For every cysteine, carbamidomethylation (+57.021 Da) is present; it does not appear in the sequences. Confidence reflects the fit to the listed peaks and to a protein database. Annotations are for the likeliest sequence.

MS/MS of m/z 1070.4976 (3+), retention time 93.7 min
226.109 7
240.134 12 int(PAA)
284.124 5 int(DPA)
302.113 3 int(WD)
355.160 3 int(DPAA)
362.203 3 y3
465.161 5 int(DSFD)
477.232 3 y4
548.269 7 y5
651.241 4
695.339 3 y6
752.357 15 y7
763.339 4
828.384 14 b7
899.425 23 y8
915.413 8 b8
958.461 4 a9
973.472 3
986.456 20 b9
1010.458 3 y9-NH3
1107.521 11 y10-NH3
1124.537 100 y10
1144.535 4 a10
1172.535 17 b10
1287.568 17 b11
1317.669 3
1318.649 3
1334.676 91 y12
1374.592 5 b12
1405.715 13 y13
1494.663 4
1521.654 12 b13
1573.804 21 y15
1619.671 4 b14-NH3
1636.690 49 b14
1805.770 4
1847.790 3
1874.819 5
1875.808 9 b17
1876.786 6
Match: DEANRELSAWDSFDPAAPLPQFGFADNTK
Confidence in the match: 99%
Lower-ranked matches: none
Chemical formula: C143H205N37O48; Calculated monoisotopic mass: 3208.4738 Da; Error: -0.9 ppm; Matched intensity: 91%; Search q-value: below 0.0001; Protein: DEAD/DEAH box helicase (SMACR_01134, A0A8S8ZM46); Location: 1191-1219; Taxon: Sordaria macrospora; Measured neutral mass: 3208.471 Da; Residues whose order the peaks leave open: D1-L7, P15-A16, P18-L19, P20-Q21, N27-K29

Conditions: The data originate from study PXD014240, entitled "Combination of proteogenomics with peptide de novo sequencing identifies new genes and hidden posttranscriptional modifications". Source species: Sordaria macrospora. Digest: trypsin.